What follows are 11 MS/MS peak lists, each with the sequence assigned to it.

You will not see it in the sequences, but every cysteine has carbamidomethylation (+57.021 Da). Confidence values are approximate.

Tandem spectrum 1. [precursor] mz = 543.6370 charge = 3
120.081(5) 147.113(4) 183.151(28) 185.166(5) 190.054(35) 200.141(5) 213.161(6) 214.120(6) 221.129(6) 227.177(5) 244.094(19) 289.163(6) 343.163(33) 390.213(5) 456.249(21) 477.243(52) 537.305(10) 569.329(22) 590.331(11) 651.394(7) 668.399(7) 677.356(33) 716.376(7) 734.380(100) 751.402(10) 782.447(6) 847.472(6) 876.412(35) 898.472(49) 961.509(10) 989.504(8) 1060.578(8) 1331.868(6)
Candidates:
  NEVLLVNIGSLSTGGR (high, 99%)
Mods: none
Monoisotopic mass: 1627.8893 Da
Precursor error: -0.1 ppm
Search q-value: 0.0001
Residues the ladder does not order: N1-E2, G14-R16
Fragment assignments: 289.163: y3 | 390.213: y4 | 477.243: y5 | 590.331: y6 | 677.356: y7 | 734.380: y8 | 847.472: y9 | 961.509: y10 | 1060.578: y11 | 244.094: b2 | 343.163: b3 | 456.249: b4 | 569.329: b5 | 668.399: b6 | 782.447: b7 | 716.376: y8-H2O | 185.166: int. VL-CO | 213.161: int. VL | 214.120: int. VN | 227.177: int. LL

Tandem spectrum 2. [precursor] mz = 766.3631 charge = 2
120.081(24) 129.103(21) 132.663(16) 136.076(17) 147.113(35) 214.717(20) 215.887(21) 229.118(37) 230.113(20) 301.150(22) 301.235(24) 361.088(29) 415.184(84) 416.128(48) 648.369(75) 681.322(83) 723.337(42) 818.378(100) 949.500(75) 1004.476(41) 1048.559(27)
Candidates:
  ADLDLWHGSENFK (fairly high, 90%)
Mods: none
Monoisotopic mass: 1530.7103 Da
Precursor error: +0.9 ppm
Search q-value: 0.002
Residues the ladder does not order: A1-D4, L5-W6, G8-F12
Fragment assignments: 147.113: y1 | 681.322: y6 | 818.378: y7 | 415.184: b4 | 129.103: y1-H2O | 229.118: int. DL | 120.081: immonium F

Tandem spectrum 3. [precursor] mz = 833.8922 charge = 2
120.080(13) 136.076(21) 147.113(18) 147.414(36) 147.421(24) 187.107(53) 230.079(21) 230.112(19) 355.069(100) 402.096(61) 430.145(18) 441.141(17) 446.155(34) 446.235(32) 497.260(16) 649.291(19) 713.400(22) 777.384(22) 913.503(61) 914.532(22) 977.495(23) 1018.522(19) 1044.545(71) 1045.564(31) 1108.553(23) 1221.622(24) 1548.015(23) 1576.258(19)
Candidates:
  NDTDIMSLLAM(ox)PSSR (fairly high, 90%)
Mods: oxidation on M11
Monoisotopic mass: 1665.7702 Da
Precursor error: -0.2 ppm
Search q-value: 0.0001
Residues the ladder does not order: N1-D2, T3-D4, S7-L8, L9-M11, P12-R15
Fragment assignments: 446.235: y4 | 777.384: y7 | 977.495: y9 | 1108.553: y10 | 1221.622: y11 | 230.079: b2 | 446.155: b4 | 913.503: y9-CH4SO | 1044.545: y10-CH4SO

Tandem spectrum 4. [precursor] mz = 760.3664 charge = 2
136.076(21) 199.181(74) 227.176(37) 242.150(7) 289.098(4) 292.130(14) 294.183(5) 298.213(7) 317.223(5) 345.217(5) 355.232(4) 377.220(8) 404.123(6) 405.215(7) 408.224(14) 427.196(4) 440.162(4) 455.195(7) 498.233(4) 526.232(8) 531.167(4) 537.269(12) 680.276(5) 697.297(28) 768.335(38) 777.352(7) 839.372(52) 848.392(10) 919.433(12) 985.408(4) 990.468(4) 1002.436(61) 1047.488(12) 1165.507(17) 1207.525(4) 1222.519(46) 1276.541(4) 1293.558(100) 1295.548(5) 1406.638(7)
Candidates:
  IIAGYYAACENFK (high, 99%)
Mods: only the fixed ones
Monoisotopic mass: 1518.7177 Da
Precursor error: +0.4 ppm
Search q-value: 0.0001
Residues the ladder does not order: F12-K13
Fragment assignments: 294.183: y2 | 408.224: y3 | 537.269: y4 | 697.297: y5 | 768.335: y6 | 839.372: y7 | 1002.436: y8 | 1165.507: y9 | 1222.519: y10 | 1293.558: y11 | 1406.638: y12 | 227.176: b2 | 298.213: b3 | 355.232: b4 | 680.276: y5-NH3 | 985.408: y8-NH3 | 1276.541: y11-NH3 | 199.181: a2 | 242.150: int. IAG | 292.130: int. AGY | 404.123: int. CEN | 405.215: int. IAGY | 455.195: int. AGYY | 136.076: immonium Y

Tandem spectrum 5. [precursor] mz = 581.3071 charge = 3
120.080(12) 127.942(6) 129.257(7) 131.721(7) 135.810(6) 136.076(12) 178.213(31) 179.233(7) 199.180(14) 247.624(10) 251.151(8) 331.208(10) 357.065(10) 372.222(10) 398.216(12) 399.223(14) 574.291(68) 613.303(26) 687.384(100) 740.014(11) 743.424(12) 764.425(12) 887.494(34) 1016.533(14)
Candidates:
  QQINELESIINEGVR (fairly high, 90%)
Mods: none
Monoisotopic mass: 1740.9006 Da
Precursor error: -0.7 ppm
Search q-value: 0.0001
Residues the ladder does not order: Q1-E5, S8-I9, N11-E12, G13-R15
Fragment assignments: 331.208: y3 | 574.291: y5 | 687.384: y6 | 887.494: y8 | 1016.533: y9 | 613.303: b5

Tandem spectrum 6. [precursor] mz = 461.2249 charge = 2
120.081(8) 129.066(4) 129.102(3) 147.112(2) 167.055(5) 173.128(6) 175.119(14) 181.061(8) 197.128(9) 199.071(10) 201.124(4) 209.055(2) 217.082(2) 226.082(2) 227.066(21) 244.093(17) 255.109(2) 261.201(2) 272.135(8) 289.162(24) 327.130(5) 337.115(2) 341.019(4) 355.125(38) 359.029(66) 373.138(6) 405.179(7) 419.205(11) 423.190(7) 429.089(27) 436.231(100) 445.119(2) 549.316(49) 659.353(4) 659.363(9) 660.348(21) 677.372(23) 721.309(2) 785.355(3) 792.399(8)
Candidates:
  EDQIFNR (high, 99%)
Mods: none
Monoisotopic mass: 920.4352 Da
Precursor error: +0.1 ppm
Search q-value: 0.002
Residues the ladder does not order: none
Fragment assignments: 175.119: y1 | 289.162: y2 | 436.231: y3 | 549.316: y4 | 677.372: y5 | 792.399: y6 | 373.138: b3 | 272.135: y2-NH3 | 419.205: y3-NH3 | 660.348: y5-NH3 | 227.066: b2-H2O | 355.125: b3-H2O | 217.082: a2 | 244.093: int. DQ | 120.081: immonium F

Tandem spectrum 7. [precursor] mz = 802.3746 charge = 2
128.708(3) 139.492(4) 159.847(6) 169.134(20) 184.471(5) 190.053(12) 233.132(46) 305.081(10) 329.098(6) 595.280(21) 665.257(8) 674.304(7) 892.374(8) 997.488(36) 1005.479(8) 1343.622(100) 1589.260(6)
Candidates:
  M(ox)LPGPSIQVCENDK (fairly high, 90%)
Mods: oxidation on M1
Monoisotopic mass: 1602.7382 Da
Precursor error: -2.2 ppm
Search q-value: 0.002
Residues the ladder does not order: M1-L2, P3-G4, P5-S6, Q8-V9, C10-K14
Fragment assignments: 665.257: y5 | 892.374: y7 | 1005.479: y8 | 595.280: y10^2 | 1343.622: y12 | 233.132: a2

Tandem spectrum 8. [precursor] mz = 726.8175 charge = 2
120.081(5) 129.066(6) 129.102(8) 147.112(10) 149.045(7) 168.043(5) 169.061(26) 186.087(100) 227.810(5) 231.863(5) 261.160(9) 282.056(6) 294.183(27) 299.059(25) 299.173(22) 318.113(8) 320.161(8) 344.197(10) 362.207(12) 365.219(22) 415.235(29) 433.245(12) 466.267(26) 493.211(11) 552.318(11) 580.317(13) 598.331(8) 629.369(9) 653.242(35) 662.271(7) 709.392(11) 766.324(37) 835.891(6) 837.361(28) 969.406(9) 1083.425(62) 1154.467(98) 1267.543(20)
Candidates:
  GQIADMALCCADK (high, 99%)
Mods: only the fixed ones
Monoisotopic mass: 1451.6207 Da
Precursor error: -0.2 ppm
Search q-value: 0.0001
Residues the ladder does not order: G1-Q2, D5-M6, C10-D12
Fragment assignments: 147.112: y1 | 493.211: y4 | 653.242: y5 | 766.324: y6 | 837.361: y7 | 1083.425: y9 | 1154.467: y10 | 1267.543: y11 | 186.087: b2 | 299.173: b3 | 129.102: y1-H2O | 169.061: b2-NH3 | 318.113: int. ADM

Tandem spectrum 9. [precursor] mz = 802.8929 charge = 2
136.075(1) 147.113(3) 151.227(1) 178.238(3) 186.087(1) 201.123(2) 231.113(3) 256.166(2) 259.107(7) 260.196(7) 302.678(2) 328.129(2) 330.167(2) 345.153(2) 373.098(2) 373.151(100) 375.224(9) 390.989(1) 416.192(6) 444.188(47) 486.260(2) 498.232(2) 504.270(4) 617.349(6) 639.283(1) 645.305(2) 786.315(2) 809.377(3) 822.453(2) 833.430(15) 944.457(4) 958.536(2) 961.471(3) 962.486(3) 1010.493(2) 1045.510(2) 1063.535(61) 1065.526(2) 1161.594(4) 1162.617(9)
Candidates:
  (pyro)-QFNAVTQSELEDLK (high, 99%)
Mods: cyclisation to pyroglutamate on the N-terminus
Monoisotopic mass: 1603.7730 Da
Precursor error: -1.1 ppm
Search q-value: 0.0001
Residues the ladder does not order: Q1-F2, V5-T6, S8-E9
Fragment assignments: 147.113: y1 | 260.196: y2 | 375.224: y3 | 504.270: y4 | 617.349: y5 | 833.430: y7 | 961.471: y8 | 1161.594: y10 | 259.107: b2 | 373.151: b3 | 444.188: b4 | 486.260: y4-H2O | 944.457: y8-NH3 | 1045.510: y9-NH3 | 231.113: a2 | 345.153: a3 | 416.192: a4 | 186.087: int. NA | 201.123: int. VT | 330.167: int. SEL

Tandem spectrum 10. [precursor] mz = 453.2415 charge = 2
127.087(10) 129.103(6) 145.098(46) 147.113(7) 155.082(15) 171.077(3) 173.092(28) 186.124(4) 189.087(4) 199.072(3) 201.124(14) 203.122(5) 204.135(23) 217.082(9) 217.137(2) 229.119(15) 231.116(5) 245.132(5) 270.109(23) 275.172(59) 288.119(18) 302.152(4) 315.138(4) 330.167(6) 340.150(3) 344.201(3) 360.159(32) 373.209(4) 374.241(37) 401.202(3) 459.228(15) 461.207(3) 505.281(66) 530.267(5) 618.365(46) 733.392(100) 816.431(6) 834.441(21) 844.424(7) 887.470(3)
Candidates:
  ATDIMVAGK (high, 99%)
Mods: none
Monoisotopic mass: 904.4688 Da
Precursor error: -0.4 ppm
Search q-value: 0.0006
Residues the ladder does not order: none
Fragment assignments: 147.113: y1 | 204.135: y2 | 275.172: y3 | 374.241: y4 | 505.281: y5 | 618.365: y6 | 733.392: y7 | 834.441: y8 | 173.092: b2 | 288.119: b3 | 401.202: b4 | 129.103: y1-H2O | 186.124: y2-H2O | 816.431: y8-H2O | 155.082: b2-H2O | 270.109: b3-H2O | 145.098: a2 | 373.209: a4 | 189.087: int. TD-CO | 199.072: int. TD-H2O | 201.124: int. DI-CO | 203.122: int. MV-CO | 217.082: int. TD | 217.137: int. IM-CO | 229.119: int. DI | 231.116: int. MV | 245.132: int. IM | 302.152: int. MVA | 330.167: int. TDI | 344.201: int. IMV | 360.159: int. DIM | 459.228: int. DIMV | 461.207: int. TDIM

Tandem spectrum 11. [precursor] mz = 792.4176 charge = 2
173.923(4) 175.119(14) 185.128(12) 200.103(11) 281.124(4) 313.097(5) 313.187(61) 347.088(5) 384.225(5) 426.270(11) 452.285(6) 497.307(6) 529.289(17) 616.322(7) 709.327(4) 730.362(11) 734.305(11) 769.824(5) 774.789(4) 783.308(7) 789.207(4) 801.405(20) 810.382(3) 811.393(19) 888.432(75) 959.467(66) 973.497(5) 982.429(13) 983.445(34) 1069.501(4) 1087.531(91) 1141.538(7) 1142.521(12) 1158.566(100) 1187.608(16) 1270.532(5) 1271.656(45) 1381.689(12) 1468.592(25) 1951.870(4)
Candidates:
  LAQLAQASANSPAWR (high, 99%)
Mods: none
Monoisotopic mass: 1582.8216 Da
Precursor error: -0.6 ppm
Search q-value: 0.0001
Residues the ladder does not order: L1-A2, P12-W14
Fragment assignments: 175.119: y1 | 529.289: y4 | 616.322: y5 | 730.362: y6 | 801.405: y7 | 888.432: y8 | 959.467: y9 | 1087.531: y10 | 1158.566: y11 | 1271.656: y12 | 185.128: b2 | 313.187: b3 | 426.270: b4 | 497.307: b5 | 1141.538: y11-NH3 | 1381.689: y13-H2O | 200.103: int. AQ | 384.225: int. AQLA

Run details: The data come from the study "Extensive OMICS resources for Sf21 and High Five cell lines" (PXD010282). The study's record names Spodoptera frugiperda and Trichoplusia ni. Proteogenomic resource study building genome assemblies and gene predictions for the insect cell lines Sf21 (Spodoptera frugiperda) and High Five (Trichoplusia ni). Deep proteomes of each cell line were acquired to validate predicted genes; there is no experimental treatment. Proteolytic enzyme: trypsin. Multiply charged fragments may be listed at their singly charged m/z, since the data were charge-deconvoluted.